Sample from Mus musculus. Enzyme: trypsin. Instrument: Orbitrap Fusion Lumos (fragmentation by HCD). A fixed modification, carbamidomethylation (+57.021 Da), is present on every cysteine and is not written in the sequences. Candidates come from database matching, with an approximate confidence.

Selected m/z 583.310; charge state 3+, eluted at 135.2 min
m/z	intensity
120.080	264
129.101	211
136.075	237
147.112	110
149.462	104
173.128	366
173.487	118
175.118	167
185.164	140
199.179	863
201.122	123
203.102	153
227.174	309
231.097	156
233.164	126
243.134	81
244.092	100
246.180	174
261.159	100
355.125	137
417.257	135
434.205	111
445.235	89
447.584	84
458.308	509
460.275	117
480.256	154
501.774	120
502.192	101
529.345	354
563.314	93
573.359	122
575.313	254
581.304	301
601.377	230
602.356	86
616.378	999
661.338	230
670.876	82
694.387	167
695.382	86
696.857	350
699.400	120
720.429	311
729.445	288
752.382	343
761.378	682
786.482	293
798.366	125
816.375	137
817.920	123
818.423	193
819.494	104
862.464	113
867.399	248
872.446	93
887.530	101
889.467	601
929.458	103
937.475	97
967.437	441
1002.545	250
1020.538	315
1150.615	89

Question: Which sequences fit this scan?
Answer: LLEAGDFICQALNRK
How sure: 0.99

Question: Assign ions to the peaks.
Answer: 120.080 imm. F; 129.101 y1-H2O; 147.112 y1; 199.179 a2; 227.174 b2; 233.164 FI-CO internal; 243.134 LE internal; 244.092 AGD internal; 261.159 FI internal; 417.257 y3; 445.235 y7^2; 501.774 y8^2; 575.313 y9^2; 601.377 y5; 661.338 y11^2; 696.857 y12^2; 729.445 y6; 761.378 y13^2; 817.920 y14^2; 818.423 y14^2 isotope; 872.446 y7-NH3; 889.467 y7; 1002.545 y8

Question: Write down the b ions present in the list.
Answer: b2.